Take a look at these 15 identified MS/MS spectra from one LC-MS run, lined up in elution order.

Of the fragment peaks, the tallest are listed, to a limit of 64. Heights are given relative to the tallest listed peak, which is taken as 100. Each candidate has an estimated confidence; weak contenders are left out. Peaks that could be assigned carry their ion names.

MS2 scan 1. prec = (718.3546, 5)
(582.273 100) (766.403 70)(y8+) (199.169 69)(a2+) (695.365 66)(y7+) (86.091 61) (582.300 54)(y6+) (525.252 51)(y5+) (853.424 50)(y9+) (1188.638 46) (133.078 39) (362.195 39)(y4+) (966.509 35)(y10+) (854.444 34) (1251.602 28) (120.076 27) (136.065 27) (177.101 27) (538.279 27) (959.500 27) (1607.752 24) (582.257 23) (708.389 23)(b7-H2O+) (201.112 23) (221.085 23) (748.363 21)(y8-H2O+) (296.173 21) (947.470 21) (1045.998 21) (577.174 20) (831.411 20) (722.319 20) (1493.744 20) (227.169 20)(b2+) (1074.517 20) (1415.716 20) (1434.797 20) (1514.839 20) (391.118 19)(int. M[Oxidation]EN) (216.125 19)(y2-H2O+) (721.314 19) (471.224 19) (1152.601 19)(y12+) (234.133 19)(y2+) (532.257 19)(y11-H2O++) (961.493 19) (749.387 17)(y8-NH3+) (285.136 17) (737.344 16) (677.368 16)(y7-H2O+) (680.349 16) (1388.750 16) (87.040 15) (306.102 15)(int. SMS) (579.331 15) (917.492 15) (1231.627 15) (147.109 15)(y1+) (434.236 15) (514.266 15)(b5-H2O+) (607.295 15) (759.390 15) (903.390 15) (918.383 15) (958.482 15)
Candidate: IISMSPPSSGGTHLIQILNVM[Oxidation]ENADLSALGYGASK
Assignment confidence: 85%

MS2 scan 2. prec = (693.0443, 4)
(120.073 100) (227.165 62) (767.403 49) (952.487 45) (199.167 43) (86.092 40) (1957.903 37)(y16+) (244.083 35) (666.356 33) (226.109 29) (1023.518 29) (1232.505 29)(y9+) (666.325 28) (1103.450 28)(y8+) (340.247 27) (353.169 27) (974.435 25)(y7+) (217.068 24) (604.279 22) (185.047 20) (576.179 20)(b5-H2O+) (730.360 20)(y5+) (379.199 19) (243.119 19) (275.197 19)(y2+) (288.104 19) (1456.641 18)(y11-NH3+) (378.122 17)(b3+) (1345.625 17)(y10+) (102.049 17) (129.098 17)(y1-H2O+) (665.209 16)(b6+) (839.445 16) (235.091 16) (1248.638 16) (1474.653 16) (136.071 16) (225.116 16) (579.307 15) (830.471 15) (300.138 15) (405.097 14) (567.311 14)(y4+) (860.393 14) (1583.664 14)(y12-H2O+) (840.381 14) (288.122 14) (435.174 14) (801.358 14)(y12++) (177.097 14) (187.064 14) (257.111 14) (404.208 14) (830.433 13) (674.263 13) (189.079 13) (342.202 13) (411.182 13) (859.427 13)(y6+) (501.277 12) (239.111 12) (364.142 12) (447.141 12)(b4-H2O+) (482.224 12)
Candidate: DDFSEAFGGELQQLEEDEYYEKK
Assignment confidence: 90%
Apparently also in the isolation window: ILLIDFDPQANATSSLGFR (3+), giving y3+ 379.199, y6+ 666.356, y7+ 767.403, y10+ 1023.518

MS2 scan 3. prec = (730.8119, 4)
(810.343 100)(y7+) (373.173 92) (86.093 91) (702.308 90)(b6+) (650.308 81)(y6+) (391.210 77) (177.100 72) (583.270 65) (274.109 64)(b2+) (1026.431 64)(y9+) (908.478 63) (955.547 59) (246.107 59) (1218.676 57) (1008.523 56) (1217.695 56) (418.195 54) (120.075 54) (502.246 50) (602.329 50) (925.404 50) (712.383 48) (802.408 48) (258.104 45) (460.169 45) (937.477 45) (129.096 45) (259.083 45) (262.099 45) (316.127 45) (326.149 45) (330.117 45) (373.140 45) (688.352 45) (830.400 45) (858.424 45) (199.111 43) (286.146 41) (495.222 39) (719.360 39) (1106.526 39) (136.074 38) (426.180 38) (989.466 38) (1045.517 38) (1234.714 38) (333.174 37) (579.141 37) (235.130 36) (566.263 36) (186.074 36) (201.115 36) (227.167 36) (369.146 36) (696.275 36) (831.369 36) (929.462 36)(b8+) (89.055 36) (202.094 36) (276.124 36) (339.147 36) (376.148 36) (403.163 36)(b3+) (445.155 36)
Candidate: SWEEAVLNAPFQFSNSSSEC[Carbamidomethyl]GSDFPK
Assignment confidence: 90%

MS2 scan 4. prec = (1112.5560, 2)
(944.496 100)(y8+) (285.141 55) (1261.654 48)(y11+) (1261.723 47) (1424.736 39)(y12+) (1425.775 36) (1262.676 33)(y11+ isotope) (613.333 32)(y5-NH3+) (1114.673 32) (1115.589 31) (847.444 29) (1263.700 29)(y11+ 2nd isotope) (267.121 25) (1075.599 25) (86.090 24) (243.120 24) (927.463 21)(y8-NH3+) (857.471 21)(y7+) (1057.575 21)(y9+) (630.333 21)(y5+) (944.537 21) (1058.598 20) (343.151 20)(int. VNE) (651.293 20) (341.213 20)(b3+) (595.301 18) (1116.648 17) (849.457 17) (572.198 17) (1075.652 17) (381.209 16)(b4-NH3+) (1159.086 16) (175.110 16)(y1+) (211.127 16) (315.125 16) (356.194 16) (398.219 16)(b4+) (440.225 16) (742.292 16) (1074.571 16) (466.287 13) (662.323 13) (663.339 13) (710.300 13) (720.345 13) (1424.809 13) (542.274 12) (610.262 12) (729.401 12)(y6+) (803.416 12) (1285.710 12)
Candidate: ILNGIC[Carbamidomethyl]EYFGISQVNEVLR
Assignment confidence: 90%

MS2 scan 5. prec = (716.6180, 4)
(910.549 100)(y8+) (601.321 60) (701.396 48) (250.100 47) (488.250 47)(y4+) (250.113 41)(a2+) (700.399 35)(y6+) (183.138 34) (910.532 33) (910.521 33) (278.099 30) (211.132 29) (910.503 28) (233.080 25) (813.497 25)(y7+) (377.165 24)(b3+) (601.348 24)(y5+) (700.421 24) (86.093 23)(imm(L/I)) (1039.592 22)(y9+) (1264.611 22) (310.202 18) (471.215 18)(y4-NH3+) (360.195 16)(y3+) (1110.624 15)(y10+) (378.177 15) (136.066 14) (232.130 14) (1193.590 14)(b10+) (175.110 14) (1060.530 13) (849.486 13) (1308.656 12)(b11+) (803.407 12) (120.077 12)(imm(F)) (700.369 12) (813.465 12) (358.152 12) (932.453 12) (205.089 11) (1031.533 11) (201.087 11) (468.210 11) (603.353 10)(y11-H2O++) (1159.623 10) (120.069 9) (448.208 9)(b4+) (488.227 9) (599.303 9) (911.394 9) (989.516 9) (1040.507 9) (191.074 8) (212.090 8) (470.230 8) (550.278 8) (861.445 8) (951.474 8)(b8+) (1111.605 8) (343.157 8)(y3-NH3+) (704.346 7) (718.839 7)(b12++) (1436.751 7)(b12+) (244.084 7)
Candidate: NYVAFKLDELDQFGLAEPIVIQQGR
Assignment confidence: 99%

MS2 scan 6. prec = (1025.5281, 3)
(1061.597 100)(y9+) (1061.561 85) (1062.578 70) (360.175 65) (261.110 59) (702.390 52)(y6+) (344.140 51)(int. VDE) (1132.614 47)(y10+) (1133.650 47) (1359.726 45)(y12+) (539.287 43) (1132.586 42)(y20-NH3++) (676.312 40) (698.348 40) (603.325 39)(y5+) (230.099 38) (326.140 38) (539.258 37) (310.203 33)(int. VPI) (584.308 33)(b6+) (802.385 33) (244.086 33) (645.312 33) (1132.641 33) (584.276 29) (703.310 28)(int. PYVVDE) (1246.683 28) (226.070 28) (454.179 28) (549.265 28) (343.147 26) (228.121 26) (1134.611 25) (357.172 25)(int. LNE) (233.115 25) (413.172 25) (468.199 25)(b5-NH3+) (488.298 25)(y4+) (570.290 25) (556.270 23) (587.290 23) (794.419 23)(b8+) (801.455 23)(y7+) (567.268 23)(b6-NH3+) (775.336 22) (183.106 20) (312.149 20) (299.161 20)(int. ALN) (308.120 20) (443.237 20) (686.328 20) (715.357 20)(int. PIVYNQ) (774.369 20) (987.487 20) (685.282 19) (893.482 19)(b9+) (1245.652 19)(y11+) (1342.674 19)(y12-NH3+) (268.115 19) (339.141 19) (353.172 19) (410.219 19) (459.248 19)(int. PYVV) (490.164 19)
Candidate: GALNEVPIVYNQTSTQNIAPYVVDEVLK
Assignment confidence: 90%

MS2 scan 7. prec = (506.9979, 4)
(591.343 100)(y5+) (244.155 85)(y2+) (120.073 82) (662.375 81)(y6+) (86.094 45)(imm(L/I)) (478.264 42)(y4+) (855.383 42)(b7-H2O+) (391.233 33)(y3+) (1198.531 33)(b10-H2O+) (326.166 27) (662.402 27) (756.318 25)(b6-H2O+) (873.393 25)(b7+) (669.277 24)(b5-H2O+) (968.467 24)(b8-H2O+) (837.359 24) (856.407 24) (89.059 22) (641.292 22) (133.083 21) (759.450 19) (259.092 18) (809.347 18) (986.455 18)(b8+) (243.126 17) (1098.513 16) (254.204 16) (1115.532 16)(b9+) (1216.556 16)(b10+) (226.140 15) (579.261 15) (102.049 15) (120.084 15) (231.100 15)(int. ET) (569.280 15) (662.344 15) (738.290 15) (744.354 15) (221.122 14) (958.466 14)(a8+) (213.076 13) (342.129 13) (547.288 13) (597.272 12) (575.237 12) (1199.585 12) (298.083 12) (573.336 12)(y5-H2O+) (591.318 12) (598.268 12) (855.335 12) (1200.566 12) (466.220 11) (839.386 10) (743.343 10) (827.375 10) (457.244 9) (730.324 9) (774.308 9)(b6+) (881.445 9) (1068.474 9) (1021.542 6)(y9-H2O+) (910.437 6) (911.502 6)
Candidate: EFLC[Carbamidomethyl]HSVLETFALSFPK
Assignment confidence: 99%

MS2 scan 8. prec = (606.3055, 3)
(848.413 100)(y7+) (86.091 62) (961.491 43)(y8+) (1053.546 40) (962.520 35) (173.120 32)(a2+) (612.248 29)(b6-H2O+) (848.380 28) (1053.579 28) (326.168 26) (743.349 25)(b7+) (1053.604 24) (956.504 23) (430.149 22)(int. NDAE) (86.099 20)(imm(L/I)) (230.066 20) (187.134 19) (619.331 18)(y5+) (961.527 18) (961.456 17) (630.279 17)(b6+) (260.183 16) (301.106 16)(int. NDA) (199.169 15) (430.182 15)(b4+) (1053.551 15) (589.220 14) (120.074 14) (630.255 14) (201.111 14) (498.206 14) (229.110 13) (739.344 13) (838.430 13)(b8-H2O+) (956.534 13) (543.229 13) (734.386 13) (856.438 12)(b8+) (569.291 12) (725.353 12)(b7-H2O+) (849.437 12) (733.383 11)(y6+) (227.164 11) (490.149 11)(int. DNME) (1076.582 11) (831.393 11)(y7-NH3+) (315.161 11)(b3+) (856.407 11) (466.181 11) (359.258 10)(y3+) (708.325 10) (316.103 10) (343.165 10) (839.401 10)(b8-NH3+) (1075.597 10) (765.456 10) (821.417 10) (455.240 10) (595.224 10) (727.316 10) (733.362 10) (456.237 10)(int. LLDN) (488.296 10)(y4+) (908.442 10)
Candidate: SLNDAEILLDNMEVLK
Assignment confidence: 99%

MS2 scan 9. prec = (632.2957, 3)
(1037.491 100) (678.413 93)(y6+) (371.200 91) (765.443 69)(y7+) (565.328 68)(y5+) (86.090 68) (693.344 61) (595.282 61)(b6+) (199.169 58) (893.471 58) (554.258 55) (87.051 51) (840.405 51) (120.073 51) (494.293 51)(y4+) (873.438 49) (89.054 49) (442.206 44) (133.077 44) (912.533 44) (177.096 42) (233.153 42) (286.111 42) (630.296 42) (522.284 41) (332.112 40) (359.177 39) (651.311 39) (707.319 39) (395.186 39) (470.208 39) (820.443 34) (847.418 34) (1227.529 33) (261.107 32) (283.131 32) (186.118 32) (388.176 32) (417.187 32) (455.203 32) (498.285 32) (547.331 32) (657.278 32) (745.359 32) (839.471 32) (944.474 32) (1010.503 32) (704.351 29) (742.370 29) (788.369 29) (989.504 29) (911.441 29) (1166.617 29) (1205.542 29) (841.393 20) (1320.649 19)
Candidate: FAYGGVC[Carbamidomethyl]NNFSIASFLK
Assignment confidence: 90%

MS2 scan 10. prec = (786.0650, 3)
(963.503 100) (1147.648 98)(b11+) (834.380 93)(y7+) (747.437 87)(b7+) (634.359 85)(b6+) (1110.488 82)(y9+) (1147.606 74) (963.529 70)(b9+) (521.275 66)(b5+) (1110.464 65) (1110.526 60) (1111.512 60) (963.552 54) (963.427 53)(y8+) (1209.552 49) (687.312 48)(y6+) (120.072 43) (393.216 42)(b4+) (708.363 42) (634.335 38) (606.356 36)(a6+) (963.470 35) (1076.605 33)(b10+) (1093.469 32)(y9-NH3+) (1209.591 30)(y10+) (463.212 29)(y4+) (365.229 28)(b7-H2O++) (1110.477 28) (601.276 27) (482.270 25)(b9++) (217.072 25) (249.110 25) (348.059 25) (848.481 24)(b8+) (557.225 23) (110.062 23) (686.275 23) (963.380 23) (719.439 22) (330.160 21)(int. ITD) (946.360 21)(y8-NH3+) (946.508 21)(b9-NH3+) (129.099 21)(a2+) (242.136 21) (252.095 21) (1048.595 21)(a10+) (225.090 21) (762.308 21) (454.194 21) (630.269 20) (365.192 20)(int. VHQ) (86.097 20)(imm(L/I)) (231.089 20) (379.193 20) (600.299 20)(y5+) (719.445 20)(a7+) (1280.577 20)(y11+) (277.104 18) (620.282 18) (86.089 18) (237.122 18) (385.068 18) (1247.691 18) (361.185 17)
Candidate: GVVHQLITDLAVFEFSHNAMK
Assignment confidence: 99%

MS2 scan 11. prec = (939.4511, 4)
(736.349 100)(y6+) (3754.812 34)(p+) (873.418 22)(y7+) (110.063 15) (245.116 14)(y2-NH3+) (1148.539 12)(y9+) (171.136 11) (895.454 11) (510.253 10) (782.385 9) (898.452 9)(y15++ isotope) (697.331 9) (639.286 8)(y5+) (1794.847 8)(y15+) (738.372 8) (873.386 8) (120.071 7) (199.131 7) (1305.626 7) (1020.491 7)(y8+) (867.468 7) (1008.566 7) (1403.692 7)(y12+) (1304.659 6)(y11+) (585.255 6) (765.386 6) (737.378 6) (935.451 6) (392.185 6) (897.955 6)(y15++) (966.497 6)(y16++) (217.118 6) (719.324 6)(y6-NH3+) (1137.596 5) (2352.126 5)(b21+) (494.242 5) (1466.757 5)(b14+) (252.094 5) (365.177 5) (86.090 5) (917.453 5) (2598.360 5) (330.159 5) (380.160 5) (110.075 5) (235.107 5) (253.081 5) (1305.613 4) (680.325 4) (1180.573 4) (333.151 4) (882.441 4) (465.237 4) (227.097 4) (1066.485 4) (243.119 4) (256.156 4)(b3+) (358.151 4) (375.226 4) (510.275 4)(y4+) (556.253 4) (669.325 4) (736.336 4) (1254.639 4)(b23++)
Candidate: VVGFGSNHLIEAIELEDHPFFVGVQFHPEFTSR
Assignment confidence: 90%

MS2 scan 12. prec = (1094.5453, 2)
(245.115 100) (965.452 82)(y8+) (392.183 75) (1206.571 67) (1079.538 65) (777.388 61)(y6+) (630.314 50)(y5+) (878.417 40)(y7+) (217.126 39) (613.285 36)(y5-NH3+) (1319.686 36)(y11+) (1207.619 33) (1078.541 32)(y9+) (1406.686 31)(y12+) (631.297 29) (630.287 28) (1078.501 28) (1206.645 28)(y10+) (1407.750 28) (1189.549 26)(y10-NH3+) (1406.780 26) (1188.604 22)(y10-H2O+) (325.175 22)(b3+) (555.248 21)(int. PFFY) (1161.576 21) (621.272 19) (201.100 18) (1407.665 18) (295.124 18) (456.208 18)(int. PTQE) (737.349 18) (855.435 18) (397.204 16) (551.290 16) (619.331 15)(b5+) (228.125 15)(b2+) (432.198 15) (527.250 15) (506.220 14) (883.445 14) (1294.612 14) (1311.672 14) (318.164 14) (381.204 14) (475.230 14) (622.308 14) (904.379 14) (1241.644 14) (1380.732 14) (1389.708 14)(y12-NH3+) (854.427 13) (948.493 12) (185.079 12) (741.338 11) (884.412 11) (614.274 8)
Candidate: NLPFFYSLQLSTFPTQER
Assignment confidence: 99%

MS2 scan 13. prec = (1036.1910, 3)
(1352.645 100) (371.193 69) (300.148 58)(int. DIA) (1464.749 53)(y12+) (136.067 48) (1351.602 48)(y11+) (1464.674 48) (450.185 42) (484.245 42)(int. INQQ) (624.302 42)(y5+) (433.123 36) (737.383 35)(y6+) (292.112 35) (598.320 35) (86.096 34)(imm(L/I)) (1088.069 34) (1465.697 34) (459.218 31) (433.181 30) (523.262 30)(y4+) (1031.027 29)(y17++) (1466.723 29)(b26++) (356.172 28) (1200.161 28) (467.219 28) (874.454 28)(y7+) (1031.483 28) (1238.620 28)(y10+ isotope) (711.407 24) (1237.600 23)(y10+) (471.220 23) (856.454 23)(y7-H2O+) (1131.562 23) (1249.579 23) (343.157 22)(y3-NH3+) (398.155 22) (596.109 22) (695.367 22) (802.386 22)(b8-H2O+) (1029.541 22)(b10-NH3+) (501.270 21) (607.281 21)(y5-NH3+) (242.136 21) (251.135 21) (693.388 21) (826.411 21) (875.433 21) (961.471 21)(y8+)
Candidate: TDIAGAYQIINQQLLLNEFSHLTYANR
Assignment confidence: 90%

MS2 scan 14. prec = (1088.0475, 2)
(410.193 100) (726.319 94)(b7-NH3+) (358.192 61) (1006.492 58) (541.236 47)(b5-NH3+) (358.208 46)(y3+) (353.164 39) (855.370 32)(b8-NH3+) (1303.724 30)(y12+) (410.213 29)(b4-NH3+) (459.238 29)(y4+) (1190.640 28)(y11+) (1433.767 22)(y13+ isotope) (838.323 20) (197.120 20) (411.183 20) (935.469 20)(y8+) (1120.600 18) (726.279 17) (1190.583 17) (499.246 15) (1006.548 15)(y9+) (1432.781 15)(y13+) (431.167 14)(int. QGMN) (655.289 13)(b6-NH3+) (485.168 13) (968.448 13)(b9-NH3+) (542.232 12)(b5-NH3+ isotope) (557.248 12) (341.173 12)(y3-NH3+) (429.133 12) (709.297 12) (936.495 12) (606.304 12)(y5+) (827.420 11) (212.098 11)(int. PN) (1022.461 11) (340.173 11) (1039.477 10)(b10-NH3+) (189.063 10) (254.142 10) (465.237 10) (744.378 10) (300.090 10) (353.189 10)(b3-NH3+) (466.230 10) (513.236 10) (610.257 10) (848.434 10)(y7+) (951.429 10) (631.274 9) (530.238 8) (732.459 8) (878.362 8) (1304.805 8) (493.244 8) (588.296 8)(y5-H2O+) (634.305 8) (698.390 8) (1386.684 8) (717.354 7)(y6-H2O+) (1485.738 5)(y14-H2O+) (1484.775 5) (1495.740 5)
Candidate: QIQGMNAELAIASLEFTPNK
Assignment confidence: 90%

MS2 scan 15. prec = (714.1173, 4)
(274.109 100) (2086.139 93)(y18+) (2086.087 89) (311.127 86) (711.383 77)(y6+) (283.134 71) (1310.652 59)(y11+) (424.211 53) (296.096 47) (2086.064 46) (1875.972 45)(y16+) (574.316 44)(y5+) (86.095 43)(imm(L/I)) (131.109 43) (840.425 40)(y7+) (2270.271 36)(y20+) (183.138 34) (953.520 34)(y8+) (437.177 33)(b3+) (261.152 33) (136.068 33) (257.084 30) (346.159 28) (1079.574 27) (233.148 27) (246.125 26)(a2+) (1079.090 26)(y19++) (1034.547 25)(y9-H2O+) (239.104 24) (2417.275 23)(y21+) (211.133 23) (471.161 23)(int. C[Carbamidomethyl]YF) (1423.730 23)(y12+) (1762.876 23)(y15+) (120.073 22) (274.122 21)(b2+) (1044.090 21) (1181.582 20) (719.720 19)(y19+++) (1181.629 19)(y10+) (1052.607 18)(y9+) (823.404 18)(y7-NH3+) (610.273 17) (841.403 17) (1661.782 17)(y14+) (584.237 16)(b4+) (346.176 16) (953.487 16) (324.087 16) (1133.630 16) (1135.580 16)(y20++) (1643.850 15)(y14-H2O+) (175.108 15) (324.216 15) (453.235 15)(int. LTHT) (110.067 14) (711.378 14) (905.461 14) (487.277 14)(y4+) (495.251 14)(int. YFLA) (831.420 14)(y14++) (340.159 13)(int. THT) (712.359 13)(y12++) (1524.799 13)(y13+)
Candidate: LC[Carbamidomethyl]YFLAPILTHTIEEVLEHSQALR
Assignment confidence: 99%

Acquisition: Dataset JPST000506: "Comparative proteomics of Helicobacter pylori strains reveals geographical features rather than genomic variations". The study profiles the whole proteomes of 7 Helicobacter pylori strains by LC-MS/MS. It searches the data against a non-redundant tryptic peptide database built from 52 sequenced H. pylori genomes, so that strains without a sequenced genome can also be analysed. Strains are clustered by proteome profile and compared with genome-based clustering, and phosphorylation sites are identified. Sample details: organism: Helicobacter pylori. Enzymatic digestion was performed using trypsin.